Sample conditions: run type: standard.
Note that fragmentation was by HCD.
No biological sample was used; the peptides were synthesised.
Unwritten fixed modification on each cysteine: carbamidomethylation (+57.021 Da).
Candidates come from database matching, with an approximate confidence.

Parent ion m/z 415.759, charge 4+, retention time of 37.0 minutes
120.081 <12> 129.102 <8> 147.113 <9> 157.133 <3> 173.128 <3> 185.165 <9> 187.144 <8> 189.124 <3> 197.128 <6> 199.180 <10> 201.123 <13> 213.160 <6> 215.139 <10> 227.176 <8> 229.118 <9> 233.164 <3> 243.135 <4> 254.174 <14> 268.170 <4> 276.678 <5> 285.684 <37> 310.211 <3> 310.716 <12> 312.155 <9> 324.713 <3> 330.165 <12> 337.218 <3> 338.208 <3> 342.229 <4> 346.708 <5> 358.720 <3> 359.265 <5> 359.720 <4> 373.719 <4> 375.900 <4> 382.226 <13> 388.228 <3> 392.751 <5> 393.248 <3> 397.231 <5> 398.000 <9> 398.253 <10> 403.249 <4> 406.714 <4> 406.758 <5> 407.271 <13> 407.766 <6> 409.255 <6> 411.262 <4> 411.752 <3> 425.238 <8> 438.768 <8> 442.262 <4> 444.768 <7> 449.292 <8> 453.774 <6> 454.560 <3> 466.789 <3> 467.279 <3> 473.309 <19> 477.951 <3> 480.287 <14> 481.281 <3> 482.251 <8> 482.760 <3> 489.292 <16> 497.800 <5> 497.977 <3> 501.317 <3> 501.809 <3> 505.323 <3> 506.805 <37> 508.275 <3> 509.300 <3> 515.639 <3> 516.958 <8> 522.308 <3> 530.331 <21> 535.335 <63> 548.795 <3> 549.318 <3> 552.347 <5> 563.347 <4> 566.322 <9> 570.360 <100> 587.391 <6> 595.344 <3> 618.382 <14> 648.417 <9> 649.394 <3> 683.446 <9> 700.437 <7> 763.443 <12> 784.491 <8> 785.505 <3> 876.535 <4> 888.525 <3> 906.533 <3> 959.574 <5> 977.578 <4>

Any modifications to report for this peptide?
No modification to report.

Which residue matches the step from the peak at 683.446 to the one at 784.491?
A gap of 101.045 fits threonine (T), residue mass 101.048.

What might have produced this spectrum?
APRPLIDLTIPPKTK
Certainty: confident, 99%

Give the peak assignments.
129.102 (y1-18); 147.113 (y1); 187.144 (internal-LT-28); 197.128 (internal-LT-18); 199.180 (internal-LI-28); 201.123 (internal-ID-28); 215.139 (internal-LT); 227.176 (internal-LI); 229.118 (internal-ID); 268.170 (b5^2); 276.678 (y5-18^2); 285.684 (y5^2); 312.155 (internal-DLT-18); 324.713 (b6^2); 330.165 (internal-DLT); 338.208 (y9^3); 342.229 (y6^2); 375.900 (y10^3); 382.226 (b7^2); 392.751 (y7^2); 398.000 (y14^4); 398.253 (y14^4 iso1); 438.768 (b8^2); 449.292 (y8^2); 473.309 (y4); 480.287 (b9-18^2); 489.292 (b9^2); 497.800 (y9-18^2); 497.977 (y13^3); 506.805 (y9^2); 530.331 (y14^3); 535.335 (b5); 552.347 (y5-18); 563.347 (y10^2); 570.360 (y5); 648.417 (b6); 683.446 (y6); 763.443 (b7); 784.491 (y7); 876.535 (b8); 959.574 (b9-18); 977.578 (b9)